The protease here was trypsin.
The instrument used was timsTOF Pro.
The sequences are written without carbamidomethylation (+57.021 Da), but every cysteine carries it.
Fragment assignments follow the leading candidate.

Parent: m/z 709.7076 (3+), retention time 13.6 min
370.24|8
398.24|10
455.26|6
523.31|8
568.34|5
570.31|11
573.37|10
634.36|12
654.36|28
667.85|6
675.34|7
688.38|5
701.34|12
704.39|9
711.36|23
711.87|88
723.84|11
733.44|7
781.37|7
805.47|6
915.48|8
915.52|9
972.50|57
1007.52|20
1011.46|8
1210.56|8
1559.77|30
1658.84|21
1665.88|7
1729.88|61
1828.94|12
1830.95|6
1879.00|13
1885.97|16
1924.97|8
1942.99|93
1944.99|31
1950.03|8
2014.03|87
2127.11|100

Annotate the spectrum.
781.37 = y6; 1011.46 = y8 +TE; 1210.56 = y11 +GAA; 723.84 = y13++ +HV; 1559.77 = y14 +I; 1658.84 = y15 +V; 1729.88 = y16 +A; 1828.94 = y17 +V; 1885.97 = y18 +G; 1942.99 = y19 +G; 2014.03 = y20 +A; 1007.52 = y20++; 398.24 = b5; 568.34 = b7 +AV; 523.31 = b12++; 1665.88 = y16-CH4SO; 1879.00 = y19-CH4SO; 1924.97 = y19-H2O; 1950.03 = y20-CH4SO; 688.38 = parent-CH4SO+++; 2127.11 = parent

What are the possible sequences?
* LAGGVAVIHVGAATETEM[Oxidation]KEK: 99%

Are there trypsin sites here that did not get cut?
Yes: after K19 (1 in all).